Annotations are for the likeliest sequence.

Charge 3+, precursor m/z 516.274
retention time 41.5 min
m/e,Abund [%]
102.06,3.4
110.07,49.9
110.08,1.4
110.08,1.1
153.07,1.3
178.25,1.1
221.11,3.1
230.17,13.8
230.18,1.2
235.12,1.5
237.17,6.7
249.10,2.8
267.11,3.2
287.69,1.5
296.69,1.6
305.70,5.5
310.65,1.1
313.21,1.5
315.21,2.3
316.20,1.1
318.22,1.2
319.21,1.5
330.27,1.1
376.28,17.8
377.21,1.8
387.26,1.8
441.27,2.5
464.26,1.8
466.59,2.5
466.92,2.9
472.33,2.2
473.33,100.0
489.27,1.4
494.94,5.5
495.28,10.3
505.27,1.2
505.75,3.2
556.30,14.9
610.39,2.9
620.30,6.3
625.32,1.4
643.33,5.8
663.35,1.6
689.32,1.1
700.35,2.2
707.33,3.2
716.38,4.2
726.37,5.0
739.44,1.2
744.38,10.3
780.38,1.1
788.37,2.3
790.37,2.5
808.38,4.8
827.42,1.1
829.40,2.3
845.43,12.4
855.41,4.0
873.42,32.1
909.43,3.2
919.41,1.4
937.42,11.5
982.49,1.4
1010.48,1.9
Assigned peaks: y1 = 376.28 | y2 = 473.33 | y2++ = 237.17 | y3 = 610.39 | y3++ = 305.70 | y4 = 739.44 | y6++ = 464.26 | b1 = 377.21 | b2 = 505.27 | b3 = 620.30 | b4 = 707.33 | b5 = 808.38 | b6 = 937.42 | b2-CH4SO = 441.27 | b3-CH4SO = 556.30 | b4-CH4SO = 643.33 | b4-H2O = 689.32 | b5-CH4SO = 744.38 | b5-H2O = 790.37 | b6-CH4SO = 873.42 | b6-H2O = 919.41 | b7-CH4SO = 1010.48 | a5 = 780.38 | a6 = 909.43 | precursor-CH4SO+++ = 494.94 | HP internal = 235.12 | EH-H2O internal = 249.10 | EH internal = 267.11 | E immonium = 102.06 | H immonium = 110.07 | whole tag = 230.17
Call: [TMT6plex]-M[Oxidation]QDSTEHPK[TMT6plex]
Confidence: 0.99
Mods: a TMT 6/10/11-plex tag on the N-terminus, oxidation on M1 and a TMT 6/10/11-plex tag on K9; Chemical formula: C59[13C]8H109N15[15N]2O22S; Calculated mass: 1545.7863 Da; Bond coverage: 8 of 8; Species: Desulfitobacterium hafniense; Order taken from the database: none

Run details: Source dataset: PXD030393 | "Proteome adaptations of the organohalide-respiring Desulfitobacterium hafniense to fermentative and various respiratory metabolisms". Material from Desulfitobacterium hafniense DCB-2 was analysed. Recorded for this sample: strain: DCB-2; material: cells; extract: OFF-Gel peptide fraction; fraction: 05. Protein cleavage by trypsin. Peptides were fragmented with HCD and the spectra were recorded on Orbitrap Fusion Lumos.